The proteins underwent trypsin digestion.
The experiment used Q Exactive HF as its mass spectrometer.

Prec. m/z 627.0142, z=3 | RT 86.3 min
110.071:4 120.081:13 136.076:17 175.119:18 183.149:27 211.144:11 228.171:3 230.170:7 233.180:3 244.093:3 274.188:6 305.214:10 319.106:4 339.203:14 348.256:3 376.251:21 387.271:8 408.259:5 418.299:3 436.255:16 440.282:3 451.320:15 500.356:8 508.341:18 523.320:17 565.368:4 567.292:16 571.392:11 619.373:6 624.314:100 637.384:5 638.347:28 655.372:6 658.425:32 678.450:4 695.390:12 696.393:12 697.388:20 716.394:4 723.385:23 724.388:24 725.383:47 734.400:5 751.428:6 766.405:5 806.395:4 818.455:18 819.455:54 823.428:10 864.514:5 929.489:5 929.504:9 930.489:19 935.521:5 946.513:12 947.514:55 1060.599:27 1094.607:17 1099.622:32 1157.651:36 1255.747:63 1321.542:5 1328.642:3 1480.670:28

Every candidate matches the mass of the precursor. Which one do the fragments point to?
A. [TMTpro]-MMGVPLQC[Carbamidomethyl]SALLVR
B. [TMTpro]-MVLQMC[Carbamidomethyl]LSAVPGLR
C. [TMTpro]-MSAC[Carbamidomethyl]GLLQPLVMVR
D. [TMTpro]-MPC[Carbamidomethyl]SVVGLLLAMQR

A = [TMTpro]-MMGVPLQC[Carbamidomethyl]SALLVR. Ion types: b and y; matched: 12 for A, 2 for B, 3 for C and 2 for D.

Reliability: 0.99
Ions assigned: 175.119: y1; 274.188: y2; 305.214: whole tag; 319.106: internal C[Carbamidomethyl]SA; 339.203: internal PLQ; 387.271: y3; 408.259: a1; 436.255: b1; 500.356: y4; 567.292: b2; 571.392: y5; 624.314: b3; 658.425: y6; 695.390: a4; 723.385: b4; 818.455: y7; 929.489: y8-NH3; 946.513: y8